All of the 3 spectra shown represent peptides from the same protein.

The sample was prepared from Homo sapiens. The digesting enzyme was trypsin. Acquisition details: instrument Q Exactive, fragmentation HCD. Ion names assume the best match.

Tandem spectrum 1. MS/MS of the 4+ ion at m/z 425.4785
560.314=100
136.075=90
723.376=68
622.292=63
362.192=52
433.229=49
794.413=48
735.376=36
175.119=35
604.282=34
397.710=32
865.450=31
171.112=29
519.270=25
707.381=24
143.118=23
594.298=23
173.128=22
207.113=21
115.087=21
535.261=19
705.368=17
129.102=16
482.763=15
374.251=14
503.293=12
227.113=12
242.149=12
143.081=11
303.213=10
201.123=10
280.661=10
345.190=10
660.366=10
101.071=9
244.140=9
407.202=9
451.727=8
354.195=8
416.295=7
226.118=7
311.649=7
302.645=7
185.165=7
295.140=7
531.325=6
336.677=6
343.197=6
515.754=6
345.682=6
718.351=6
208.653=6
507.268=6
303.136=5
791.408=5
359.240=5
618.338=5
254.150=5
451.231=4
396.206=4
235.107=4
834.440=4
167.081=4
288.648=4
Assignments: {"175.119": "y1", "303.213": "y2", "374.251": "y3", "503.293": "y4", "560.314": "y5", "280.661": "y5^2", "723.376": "y6", "362.192": "y6^2", "794.413": "y7", "397.710": "y7^2", "865.450": "y8", "433.229": "y8^2", "482.763": "y9^2", "244.140": "b2", "407.202": "b3", "535.261": "b4", "622.292": "b5", "311.649": "b5^2", "735.376": "b6", "834.440": "b7", "705.368": "y6-H2O", "227.113": "b2-NH3", "604.282": "b5-H2O", "302.645": "b5-H2O^2", "303.136": "b5-NH3^2", "718.351": "b6-NH3", "507.268": "a4", "594.298": "a5", "707.381": "a6", "115.087": "int AA-CO", "143.081": "int AA", "143.118": "int VA-CO", "171.112": "int VA", "173.128": "int SL-CO", "201.123": "int SL", "207.113": "int AY-CO", "235.107": "int AY", "242.149": "int VAA", "101.071": "imm(Q)", "136.075": "imm(Y)"}
Sequence: SRYQSLVAAYGEAKR - 99%
Probable second peptide in the scan: GKLSYTQQMEDLKR (4+, m/z 424.97): y3 416.295, y4 531.325, y5 660.366, y6 791.408

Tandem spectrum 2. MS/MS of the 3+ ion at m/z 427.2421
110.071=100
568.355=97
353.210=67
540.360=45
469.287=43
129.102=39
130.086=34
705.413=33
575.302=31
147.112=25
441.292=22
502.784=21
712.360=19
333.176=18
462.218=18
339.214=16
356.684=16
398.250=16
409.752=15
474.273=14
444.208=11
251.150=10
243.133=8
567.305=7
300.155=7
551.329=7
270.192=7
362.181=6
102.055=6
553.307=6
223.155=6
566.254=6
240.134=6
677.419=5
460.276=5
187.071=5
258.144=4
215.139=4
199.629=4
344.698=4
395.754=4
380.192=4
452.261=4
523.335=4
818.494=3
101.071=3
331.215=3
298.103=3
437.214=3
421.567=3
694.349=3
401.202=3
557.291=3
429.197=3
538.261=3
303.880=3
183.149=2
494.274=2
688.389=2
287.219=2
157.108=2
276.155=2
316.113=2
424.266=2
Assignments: {"147.112": "y1", "276.155": "y2", "333.176": "y3", "462.218": "y4", "575.302": "y5", "712.360": "y6", "356.684": "y6^2", "270.192": "b2", "398.250": "b3", "199.629": "b3^2", "469.287": "b4", "568.355": "b5", "705.413": "b6", "353.210": "b6^2", "818.494": "b7", "409.752": "b7^2", "474.273": "b8^2", "502.784": "b9^2", "567.305": "b10^2", "129.102": "y1-H2O", "130.086": "y1-NH3", "258.144": "y2-H2O", "444.208": "y4-H2O", "557.291": "y5-H2O", "694.349": "y6-H2O", "553.307": "y10-H2O^2", "452.261": "b4-NH3", "551.329": "b5-NH3", "688.389": "b6-NH3", "344.698": "b6-NH3^2", "494.274": "b9-NH3^2", "441.292": "a4", "540.360": "a5", "677.419": "a6", "421.567": "precursor-NH3^3", "187.071": "int EG", "215.139": "int LE-CO", "223.155": "int HL-CO", "243.133": "int LE", "251.150": "int HL", "298.103": "int EGE-H2O", "300.155": "int LEG", "316.113": "int EGE", "362.181": "int HLE-H2O", "380.192": "int HLE", "429.197": "int LEGE", "437.214": "int HLEG", "101.071": "imm(Q)", "102.055": "imm(E)", "110.071": "imm(H)"}
Sequence: RLQAVHLEGEK - 99%

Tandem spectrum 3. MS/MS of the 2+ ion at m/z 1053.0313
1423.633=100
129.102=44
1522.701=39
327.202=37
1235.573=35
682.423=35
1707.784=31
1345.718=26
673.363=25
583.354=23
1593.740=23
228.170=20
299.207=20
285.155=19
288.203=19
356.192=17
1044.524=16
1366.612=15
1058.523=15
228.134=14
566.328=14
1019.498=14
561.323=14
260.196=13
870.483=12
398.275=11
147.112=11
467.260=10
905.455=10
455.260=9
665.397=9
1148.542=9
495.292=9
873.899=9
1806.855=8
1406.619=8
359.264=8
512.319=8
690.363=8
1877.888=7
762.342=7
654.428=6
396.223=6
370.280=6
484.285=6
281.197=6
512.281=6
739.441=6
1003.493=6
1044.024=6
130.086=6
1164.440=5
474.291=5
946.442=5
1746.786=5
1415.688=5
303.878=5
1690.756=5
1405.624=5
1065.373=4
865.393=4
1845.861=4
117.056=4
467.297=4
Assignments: {"147.112": "y1", "260.196": "y2", "359.264": "y3", "474.291": "y4", "561.323": "y5", "690.363": "y6", "905.455": "y8", "1019.498": "y9", "1148.542": "y10", "1235.573": "y11", "1366.612": "y12", "1423.633": "y13", "1522.701": "y14", "1593.740": "y15", "1707.784": "y16", "1806.855": "y17", "1877.888": "y18", "1003.493": "y19^2", "228.170": "b2", "299.207": "b3", "398.275": "b4", "512.319": "b5", "583.354": "b6", "682.423": "b7", "739.441": "b8", "870.483": "b9", "1415.688": "b14", "1746.786": "b17", "873.899": "b17^2", "1845.861": "b18", "129.102": "y1-H2O", "130.086": "y1-NH3", "1405.624": "y13-H2O", "1406.619": "y13-NH3", "1690.756": "y16-NH3", "281.197": "b3-H2O", "495.292": "b5-NH3", "566.328": "b6-NH3", "665.397": "b7-NH3", "865.393": "b17-NH3^2", "370.280": "a4", "654.428": "a7", "1044.024": "precursor-H2O^2", "1044.524": "precursor-NH3^2", "228.134": "int AVG", "285.155": "int AVN", "356.192": "int AVNA"}
Sequence: VKAVNAVGMSENSQESDVIK - 99%

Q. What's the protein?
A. Myomesin-2 (MYOM2, P54296).

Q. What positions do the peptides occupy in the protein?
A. SRYQSLVAAYGEAKR (87-101), RLQAVHLEGEK (485-495), VKAVNAVGMSENSQESDVIK (684-703).

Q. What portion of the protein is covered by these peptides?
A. Sequence coverage: 46/1465 residues, 3%.